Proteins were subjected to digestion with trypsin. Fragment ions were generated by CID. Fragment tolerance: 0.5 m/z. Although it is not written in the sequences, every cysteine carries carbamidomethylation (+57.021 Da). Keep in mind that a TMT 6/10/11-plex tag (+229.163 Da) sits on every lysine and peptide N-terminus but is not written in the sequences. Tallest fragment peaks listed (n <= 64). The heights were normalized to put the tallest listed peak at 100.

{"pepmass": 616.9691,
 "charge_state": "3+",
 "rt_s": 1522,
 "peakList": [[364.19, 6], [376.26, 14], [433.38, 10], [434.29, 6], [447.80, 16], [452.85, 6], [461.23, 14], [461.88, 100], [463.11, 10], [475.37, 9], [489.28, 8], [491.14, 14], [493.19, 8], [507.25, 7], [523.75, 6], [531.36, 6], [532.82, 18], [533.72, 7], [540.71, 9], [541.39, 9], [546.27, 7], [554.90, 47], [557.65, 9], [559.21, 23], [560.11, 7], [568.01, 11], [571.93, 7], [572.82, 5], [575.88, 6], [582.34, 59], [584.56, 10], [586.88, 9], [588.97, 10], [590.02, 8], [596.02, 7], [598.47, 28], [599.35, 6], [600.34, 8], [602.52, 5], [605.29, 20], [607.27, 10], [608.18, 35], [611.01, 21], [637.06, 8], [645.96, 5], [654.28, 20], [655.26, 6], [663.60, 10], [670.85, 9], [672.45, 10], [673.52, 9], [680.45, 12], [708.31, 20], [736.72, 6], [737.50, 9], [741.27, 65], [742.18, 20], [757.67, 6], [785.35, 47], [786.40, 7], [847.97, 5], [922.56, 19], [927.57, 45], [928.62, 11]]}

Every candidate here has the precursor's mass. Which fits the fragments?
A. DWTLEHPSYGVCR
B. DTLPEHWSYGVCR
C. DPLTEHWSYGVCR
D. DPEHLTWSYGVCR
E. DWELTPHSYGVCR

Option B, DTLPEHWSYGVCR.

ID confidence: almost certain, 99%
Fragment annotation:
* 461.88 = b6(2+)
* 741.27 = y6
* 554.90 = b7(2+)
* 785.35 = b5
* 598.47 = b8(2+)
* 559.21 = b3
* 611.01 = p-18(3+)
* 708.31 = b10(2+)
* 742.18 = y6 13C
* 654.28 = y5
* 922.56 = b6
* 532.82 = y8(2+)
* 491.14 = y4
* 670.85 = b9-18(2+)
* 786.40 = b5 13C
* 560.11 = b3 13C
* 531.36 = a3
* 655.26 = y5 13C
* 645.96 = y10(2+)